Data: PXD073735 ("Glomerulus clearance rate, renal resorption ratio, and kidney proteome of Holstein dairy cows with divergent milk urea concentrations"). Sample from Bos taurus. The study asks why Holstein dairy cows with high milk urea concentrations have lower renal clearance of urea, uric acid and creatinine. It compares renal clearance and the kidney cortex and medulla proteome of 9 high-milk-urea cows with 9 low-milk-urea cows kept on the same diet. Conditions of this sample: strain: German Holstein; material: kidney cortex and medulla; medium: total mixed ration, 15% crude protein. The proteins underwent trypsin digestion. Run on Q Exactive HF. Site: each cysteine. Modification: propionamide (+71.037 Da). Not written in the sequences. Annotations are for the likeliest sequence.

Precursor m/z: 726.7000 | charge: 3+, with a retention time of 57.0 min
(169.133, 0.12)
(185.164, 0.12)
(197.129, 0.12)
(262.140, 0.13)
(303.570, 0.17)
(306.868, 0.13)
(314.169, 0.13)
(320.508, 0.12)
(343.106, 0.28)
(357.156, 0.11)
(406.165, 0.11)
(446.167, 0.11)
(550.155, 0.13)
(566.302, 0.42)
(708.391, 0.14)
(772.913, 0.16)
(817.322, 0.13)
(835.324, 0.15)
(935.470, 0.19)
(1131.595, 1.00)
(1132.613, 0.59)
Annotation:
262.14: y2 +DK
935.47: y8
1131.60: y10 +PV
566.30: y10++
835.32: b7
343.11: b3-NH3
817.32: b7-H2O
169.13: internal-VP-CO
197.13: internal-VP
314.17: internal-AEI
Proposed sequence: QGCFQAEIVPVTTTVRDDK 0.60
Measured neutral mass: 2177.078 Da